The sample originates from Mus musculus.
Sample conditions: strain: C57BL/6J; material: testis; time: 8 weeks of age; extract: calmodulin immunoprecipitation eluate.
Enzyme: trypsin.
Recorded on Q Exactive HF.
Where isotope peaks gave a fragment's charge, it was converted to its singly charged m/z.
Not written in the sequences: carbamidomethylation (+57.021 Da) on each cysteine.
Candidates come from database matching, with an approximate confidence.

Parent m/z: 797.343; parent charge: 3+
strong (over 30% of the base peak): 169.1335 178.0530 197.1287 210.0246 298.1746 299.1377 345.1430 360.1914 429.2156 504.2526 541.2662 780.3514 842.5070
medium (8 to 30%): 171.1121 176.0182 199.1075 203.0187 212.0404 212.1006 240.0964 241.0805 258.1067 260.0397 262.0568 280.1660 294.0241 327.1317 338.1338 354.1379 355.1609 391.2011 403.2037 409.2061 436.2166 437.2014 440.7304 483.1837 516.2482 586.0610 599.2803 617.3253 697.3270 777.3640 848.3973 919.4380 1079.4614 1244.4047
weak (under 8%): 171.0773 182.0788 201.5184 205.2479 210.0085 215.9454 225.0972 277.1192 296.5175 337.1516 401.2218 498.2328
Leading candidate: YYEQNEQPTGTCAACITGGNR (high)
Modifications: only the fixed ones
Share of listed intensity explained: 15%
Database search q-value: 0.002
Source protein: Adenosine kinase (Adk, P55264)
Position in protein: 128-148
Observed mass: 2389.007 Da
Annotated peaks:
299.1377  a2
327.1317  b2
403.2037  y4
504.2526  y5
617.3253  y6
777.3640  y7
848.3973  y8
919.4380  y9
1079.4614  y10